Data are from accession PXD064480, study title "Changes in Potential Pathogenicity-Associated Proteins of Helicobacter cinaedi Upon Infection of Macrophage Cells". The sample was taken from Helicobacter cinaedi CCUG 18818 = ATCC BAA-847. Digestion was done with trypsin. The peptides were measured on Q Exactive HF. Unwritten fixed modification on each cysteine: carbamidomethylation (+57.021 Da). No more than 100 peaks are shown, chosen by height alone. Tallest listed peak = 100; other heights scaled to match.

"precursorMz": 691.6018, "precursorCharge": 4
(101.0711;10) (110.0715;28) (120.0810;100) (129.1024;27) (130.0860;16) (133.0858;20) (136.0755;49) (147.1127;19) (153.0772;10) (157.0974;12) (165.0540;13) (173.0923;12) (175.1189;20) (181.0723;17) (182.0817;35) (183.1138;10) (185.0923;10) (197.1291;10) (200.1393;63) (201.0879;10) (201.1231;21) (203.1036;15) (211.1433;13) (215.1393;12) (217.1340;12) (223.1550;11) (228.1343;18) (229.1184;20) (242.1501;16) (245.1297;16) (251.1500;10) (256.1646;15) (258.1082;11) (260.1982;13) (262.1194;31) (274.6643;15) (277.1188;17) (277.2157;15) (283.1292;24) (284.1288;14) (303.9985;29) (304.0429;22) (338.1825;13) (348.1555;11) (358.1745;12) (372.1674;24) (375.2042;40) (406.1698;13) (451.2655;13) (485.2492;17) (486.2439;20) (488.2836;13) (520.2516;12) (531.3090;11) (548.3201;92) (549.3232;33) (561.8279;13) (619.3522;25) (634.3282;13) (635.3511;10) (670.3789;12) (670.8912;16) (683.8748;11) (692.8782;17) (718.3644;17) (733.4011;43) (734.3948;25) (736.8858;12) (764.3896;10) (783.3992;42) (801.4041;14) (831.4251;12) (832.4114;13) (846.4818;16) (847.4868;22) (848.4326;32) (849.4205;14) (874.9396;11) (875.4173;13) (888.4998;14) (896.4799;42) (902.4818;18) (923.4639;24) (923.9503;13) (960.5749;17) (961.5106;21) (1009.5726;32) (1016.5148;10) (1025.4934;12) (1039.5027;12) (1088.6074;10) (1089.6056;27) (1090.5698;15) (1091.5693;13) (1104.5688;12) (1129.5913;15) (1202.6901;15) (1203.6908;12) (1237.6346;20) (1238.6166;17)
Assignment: FSHIPPYQSVIQEFELDNAPIYR
Match probability: 99%
Not ruled out: nothing close
Modified residues: none; Calculated monoisotopic mass: 2762.3704 Da; Precursor error: +2.8 ppm; Source protein: Probable endolytic peptidoglycan transglycosylase RlpA (rlpA, A0ABN0B926)
Peak assignments:
- immonium F, 120.0810
- y4, 548.3201
- immonium Y, 136.0755
- y6, 733.4011
- y4 isotope, 549.3232
- y7, 848.4326
- immonium H, 110.0715
- y5, 619.3522
- b3, 372.1674
- y8, 961.5106
- y10, 1237.6346
- y1, 175.1189
- b4, 485.2492
- y4++, 274.6643
- y9, 1090.5698
- y3, 451.2655
- y9 isotope, 1091.5693
- y2, 338.1825
- int PPY, 358.1745
- b9-H2O++, 520.2516
- b9-H2O, 1039.5027
- immonium Q, 101.0711